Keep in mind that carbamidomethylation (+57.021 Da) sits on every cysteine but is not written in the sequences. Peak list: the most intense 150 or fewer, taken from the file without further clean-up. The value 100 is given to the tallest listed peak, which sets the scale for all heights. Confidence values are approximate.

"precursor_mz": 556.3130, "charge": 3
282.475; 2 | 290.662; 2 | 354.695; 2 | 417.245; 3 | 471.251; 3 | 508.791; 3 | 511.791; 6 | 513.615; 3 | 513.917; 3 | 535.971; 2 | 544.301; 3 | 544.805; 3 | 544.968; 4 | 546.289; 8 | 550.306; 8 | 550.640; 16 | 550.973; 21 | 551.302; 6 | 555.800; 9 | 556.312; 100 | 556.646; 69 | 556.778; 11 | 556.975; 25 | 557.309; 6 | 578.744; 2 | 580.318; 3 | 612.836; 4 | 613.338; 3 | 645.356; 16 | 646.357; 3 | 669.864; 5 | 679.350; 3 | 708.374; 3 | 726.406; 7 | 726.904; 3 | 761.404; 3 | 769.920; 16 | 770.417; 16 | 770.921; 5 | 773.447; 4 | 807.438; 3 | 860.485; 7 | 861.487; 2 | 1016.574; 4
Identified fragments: 417.245 y3+ +IER; 546.289 y4+ +E; 645.356 y5+ +V; 773.447 y6+ +K; 860.485 y7+ +S; 1016.574 y9+ +GV; 508.791 y9++; 544.301 y10++ +A; 612.836 y11++ +H; 669.864 y12++ +N; 726.406 y13++ +L; 769.920 y14++ +S; 513.615 y14+++; 580.318 b5+; 290.662 b5++; 708.374 b7+ +AG; 354.695 b7++; 807.438 b8+ +V; 511.791 b10++ +SK; 761.404 y14-NH3++; 550.306 p-H2O+++; 550.640 p-NH3+++; 556.312 p+++; 544.805 y10++ iso1; 550.973 p-NH3+++ iso1; 556.646 p+++ iso1; 613.338 y11++ iso1; 646.357 y5+ iso1; 726.904 y13++ iso1; 770.417 y14++ iso1; 770.921 y14++ iso2; 861.487 y7+ iso1
Best hit: KSLNHAGVSKVEIER (99%)
Calculated monoisotopic mass: 1665.9162 Da; Mass error: +0.6 ppm; Matched intensity: 82%; Source protein: Small ribosomal subunit protein uS3 (rpsC, Q1D769); Protein positions: 44-58; Protein's organism: Myxococcus xanthus; Measured neutral mass: 1665.917 Da; Stretches of unproven order: I13-R15

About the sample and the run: Origin (species): Myxococcus xanthus DK 1622. Sample conditions: strain: DK1622 background; material: cells. Cleavage enzyme: trypsin. How were the spectra acquired? On Orbitrap Exploris 480, using HCD.